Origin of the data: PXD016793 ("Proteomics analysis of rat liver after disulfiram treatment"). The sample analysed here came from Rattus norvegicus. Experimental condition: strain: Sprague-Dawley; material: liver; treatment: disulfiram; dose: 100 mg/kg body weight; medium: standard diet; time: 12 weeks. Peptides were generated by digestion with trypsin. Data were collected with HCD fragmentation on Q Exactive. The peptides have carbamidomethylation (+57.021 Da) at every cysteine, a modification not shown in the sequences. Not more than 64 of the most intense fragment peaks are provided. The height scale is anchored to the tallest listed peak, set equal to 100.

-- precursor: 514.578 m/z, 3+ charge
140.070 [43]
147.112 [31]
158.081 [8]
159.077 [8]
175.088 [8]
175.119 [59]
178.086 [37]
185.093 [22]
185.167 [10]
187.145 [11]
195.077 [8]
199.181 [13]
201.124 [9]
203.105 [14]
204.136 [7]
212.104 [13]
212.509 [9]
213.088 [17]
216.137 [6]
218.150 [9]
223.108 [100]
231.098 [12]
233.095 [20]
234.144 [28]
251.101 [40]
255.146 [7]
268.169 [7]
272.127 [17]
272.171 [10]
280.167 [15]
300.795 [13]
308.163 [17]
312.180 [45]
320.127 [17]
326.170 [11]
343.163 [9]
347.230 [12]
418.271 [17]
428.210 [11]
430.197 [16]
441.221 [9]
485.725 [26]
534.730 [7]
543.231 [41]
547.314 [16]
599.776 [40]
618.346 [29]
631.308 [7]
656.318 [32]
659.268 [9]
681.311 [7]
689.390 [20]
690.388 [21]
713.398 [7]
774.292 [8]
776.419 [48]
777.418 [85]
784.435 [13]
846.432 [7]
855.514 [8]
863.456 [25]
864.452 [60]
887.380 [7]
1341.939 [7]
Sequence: ETILN[+0.9840]DREEEHR (99%)
Cleavages seen: 8 of 11
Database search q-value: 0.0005
Precursor neutral mass: 1540.712 Da
Residues whose order the peaks leave open: E1-T2, R7-E9
Labelled peaks: 175.119 y1 | 203.105 a2 | 213.088 b2-18 | 231.098 b2 | 312.180 y2 | 326.170 b3-18 | 428.210 y6^2+ | 441.221 y3 | 485.725 y7^2+ | 543.231 y8^2+ | 599.776 y9^2+ | 656.318 y10^2+